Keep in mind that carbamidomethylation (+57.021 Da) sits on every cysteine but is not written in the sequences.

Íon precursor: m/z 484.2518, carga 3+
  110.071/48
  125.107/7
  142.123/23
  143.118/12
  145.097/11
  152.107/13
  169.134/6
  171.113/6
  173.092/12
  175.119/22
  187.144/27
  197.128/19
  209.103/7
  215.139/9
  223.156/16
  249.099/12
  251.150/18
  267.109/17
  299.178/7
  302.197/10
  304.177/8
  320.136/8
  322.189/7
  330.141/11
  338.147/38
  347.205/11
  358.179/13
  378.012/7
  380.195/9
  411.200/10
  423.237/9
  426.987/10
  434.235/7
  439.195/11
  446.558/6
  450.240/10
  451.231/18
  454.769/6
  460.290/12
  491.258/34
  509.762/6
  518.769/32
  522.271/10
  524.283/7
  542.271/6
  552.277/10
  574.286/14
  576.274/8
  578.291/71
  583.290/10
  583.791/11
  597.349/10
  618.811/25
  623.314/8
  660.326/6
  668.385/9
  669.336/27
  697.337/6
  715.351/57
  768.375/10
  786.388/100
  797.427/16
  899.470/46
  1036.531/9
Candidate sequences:
1. LTAEHLAHSGSTAR: 99%
Modifications: none
Elemental formula: C60H99N21O21
Share of listed intensity explained: 79%
Bonds covered: 12 of 13
Source protein: Trans-acting enoyl reductase (Rv2953, P9WGV5)
Order not fixed by the main ion series: T12-A13
Matched peaks: 786.39: y8; 578.29: y6; 715.35: y7; 110.07: immonium H; 899.47: y9; 338.15: internal AEH; 491.26: y5; 518.77: y10^2+; 187.14: a2; 669.34: y13^2+; 618.81: y12^2+; 175.12: y1; 197.13: b2-H2O; 451.23: internal AEHL; 251.15: internal HL; 267.11: internal EH; 223.16: internal HL-CO; 574.29: y11-H2O^2+; 358.18: y7^2+; 249.10: internal EH-H2O; 173.09: internal TA; 145.10: internal TA-CO; 583.79: y11^2+ isotope; 439.20: internal TAEH; 347.21: y3; 768.38: y8-H2O; 583.29: y11^2+; 450.24: y9^2+; 552.28: b5; 215.14: b2; 380.20: internal EHL; 1036.53: y10; 320.14: internal AEH-H2O; 524.28: a5; 434.24: y4; 209.10: internal AH; 322.19: internal HLA; 446.56: y13^3+; 697.34: y7-H2O; 509.76: y10-H2O^2+; 660.33: y13-H2O^2+
Probable second peptide in the scan: AVEAHLATR (2+), giving 171.11: b2; 460.29: y4; 597.35: y5; 668.39: y6; 797.43: y7

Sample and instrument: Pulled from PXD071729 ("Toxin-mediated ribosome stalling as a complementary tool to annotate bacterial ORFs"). The sample is from Mycobacterium tuberculosis H37Rv. Proteolysis: trypsin. Analysis was carried out on Orbitrap Eclipse.